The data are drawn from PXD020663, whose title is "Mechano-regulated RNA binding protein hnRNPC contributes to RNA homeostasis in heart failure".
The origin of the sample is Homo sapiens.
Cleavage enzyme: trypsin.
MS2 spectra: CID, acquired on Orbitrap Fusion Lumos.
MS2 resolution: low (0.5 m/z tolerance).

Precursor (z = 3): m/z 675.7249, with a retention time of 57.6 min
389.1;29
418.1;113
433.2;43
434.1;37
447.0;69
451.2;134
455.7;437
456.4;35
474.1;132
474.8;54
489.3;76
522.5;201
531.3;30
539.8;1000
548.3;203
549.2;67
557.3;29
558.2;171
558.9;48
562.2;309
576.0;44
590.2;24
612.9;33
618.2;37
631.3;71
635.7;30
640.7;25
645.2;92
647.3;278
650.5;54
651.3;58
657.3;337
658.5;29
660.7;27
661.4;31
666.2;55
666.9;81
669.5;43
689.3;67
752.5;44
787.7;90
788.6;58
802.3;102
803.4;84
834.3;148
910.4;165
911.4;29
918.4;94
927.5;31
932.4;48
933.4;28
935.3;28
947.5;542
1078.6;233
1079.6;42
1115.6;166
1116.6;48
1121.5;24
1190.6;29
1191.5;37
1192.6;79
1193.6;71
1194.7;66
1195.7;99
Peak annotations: y1 +K(tmtpro) = 451.2, y3 +QA = 650.5, y5 +PY = 910.4, y5++ = 455.7, y7 +PA = 1078.6, y7++ = 539.8, b7 = 834.3, b7++ = 418.1, b8 +L = 947.5, b8++ = 474.1, b10 +PA = 1115.6, b13++ +PYQ = 752.5, b14++ +A = 787.7, y1-H2O = 433.2, a3 = 548.3, b10++ or b3-H2O = 558.2, y5 13C = 911.4, y7 13C = 1079.6, b10 13C = 1116.6
Potential peptides:
* (tmtpro)-ASISGGGLPAPYQAK(tmtpro) [99%]
Mods: a TMTpro tag on the N-terminus and a TMTpro tag on K15
Monoisotopic mass: 2024.1552 Da
Error: -1.1 ppm
Intensity explained: 54%
Cleavages seen: 6 of 14
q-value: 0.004
Protein's organism: Homo sapiens
Observed mass: 2024.153 Da